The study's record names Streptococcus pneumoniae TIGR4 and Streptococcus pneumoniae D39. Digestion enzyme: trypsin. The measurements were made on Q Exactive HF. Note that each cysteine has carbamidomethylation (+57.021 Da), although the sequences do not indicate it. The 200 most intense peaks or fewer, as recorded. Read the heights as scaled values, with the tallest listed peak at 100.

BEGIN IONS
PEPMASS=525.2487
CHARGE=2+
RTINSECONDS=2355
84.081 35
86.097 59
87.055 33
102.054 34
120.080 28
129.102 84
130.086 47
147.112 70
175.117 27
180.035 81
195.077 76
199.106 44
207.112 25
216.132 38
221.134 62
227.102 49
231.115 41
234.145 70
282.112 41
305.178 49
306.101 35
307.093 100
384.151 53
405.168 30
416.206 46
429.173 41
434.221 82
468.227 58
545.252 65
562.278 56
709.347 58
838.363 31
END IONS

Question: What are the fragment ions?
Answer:
y_1: 147.112
y_2: 234.145
y_3: 305.178
y_4: 434.221
y_5: 562.278
y_6: 709.347
y_8(2+): 468.227
y_1-H2O: 129.102
y_1-NH3: 130.086
y_2-H2O: 216.132
y_4-H2O: 416.206
y_5-NH3: 545.252
b_2-NH3: 195.077
a_1: 87.055
PE-CO internal: 199.106
PE internal: 227.102
imm K-NH3: 84.081
imm E: 102.054
imm F: 120.080

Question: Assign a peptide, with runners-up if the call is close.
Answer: NPEFQEASK, 99%

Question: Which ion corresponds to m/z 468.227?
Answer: The peak at m/z 468.227 is the ion y_8(2+), which here means the last 8 residues (PEFQEASK), charge 2+.

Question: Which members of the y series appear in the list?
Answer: y1, y2, y3, y4, y5, y6 and y8.

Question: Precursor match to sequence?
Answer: Calculated m/z: 525.2485; error: +0.3 ppm.

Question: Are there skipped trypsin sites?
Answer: None were missed.